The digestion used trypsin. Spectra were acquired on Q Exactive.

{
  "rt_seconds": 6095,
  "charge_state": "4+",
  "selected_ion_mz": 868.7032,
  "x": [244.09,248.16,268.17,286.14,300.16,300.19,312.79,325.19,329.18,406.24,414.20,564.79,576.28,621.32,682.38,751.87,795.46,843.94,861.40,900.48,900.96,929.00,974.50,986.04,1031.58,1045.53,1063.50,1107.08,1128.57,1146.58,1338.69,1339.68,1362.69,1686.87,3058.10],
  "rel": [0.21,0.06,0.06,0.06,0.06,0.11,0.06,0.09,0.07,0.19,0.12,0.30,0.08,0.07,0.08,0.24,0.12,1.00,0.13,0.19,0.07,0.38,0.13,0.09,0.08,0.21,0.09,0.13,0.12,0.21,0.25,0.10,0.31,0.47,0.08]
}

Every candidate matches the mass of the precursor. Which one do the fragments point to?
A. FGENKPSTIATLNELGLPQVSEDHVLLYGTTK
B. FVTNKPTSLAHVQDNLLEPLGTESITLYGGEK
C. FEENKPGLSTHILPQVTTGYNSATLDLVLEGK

A

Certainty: 99%
Fragment matches: 843.94 y15^2, 1686.87 y15, 929.00 y17^2, 1362.69 y12, 564.79 b11-H2O^2, 751.87 b14^2, 1146.58 b11, 244.09 int(EN), 1045.53 b10, 900.48 y16^2, 406.24 y4, 861.40 b8, 974.50 b9, 1107.08 y20^2, 795.46 y7, 414.20 int(NELG), 1128.57 b11-H2O, 325.19 int(PQV), 682.38 y6, 576.28 b5, 1031.58 y9, 329.18 int(TLN), 621.32 b12-H2O^2, 268.17 int(GLP), 248.16 y2, 286.14 int(PST)